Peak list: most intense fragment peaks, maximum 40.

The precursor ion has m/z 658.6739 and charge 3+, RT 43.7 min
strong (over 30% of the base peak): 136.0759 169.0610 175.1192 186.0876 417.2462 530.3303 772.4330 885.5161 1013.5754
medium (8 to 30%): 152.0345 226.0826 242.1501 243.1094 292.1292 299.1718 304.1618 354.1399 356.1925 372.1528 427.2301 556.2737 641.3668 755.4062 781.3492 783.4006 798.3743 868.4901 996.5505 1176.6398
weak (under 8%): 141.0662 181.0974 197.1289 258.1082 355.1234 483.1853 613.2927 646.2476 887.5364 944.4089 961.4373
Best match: GQIQENQYQLNQIIER
Match confidence: 0.99
Alternative assignments: n/a
Modifications: none; Molecular formula: C84H136N26O29; Theoretical neutral mass: 1972.9967 Da; Bonds covered: 12 of 15; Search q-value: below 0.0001; Organism: Photorhabdus laumondii; Residues the ladder does not order: G1-Q2, N6-Q7, N11-Q12
Annotated peaks: 175.12 y1 +R; 304.16 y2 +E; 417.25 y3 +I; 530.33 y4 +I; 772.43 y6 +NQ; 885.52 y7 +L; 1013.58 y8 +Q; 1176.64 y9 +Y; 186.09 b2 +GQ; 299.17 b3 +I; 427.23 b4 +Q; 556.27 b5 +E; 798.37 b7 +NQ; 961.44 b8 +Y; 641.37 y5-NH3; 755.41 y6-NH3; 868.49 y7-NH3; 996.55 y8-NH3; 169.06 b2-NH3; 781.35 b7-NH3; 944.41 b8-NH3; 242.15 internal-QI; 243.11 internal-NQ; 258.11 internal-QE; 292.13 internal-QY; 354.14 internal-QEN-H2O; 356.19 internal-QLN; 372.15 internal-QEN; 136.08 Y immonium

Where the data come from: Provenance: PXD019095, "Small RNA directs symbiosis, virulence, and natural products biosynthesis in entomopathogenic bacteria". Sample source (organism): Photorhabdus laumondii. Digested with trypsin. The measurements were made on Q Exactive.